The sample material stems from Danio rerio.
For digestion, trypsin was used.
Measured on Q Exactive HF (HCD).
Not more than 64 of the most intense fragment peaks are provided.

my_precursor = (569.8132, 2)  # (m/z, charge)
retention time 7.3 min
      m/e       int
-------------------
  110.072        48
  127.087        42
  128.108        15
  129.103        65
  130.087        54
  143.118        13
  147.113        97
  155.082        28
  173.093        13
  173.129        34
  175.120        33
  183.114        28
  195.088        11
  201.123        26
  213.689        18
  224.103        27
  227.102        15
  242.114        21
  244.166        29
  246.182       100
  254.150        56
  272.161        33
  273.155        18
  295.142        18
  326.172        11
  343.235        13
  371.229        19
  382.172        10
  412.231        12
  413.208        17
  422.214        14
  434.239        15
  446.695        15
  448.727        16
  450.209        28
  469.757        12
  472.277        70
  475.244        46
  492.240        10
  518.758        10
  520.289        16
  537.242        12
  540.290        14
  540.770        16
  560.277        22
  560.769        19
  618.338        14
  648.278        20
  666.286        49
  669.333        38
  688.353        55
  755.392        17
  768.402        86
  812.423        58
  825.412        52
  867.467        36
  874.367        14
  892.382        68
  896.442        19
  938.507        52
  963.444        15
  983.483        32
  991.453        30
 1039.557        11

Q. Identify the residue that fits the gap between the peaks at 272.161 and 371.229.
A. The match is valine (V): gap 99.068, residue mass 99.068.

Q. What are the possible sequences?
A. VTAVVEQHQK - 99%

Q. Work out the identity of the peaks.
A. 147.11 (y1), 412.23 (y3), 540.29 (y4), 669.33 (y5), 768.40 (y6), 867.47 (y7), 434.24 (y7++), 938.51 (y8), 469.76 (y8++), 1039.56 (y9), 201.12 (b2), 272.16 (b3), 371.23 (b4), 129.10 (y1-H2O), 130.09 (y1-NH3), 183.11 (b2-H2O), 254.15 (b3-H2O), 173.13 (a2), 244.17 (a3), 343.24 (a4), 110.07 (Imm-H)
Likely interfering peptide: GPSAHSEPEVK [z=2] - 155.08 (b2), 242.11 (b3), 246.18 (y2), 450.21 (b5), 472.28 (y4), 537.24 (b6), 666.29 (b7), 688.35 (y6), 825.41 (y7), 892.38 (b9), 983.48 (y9), 991.45 (b10)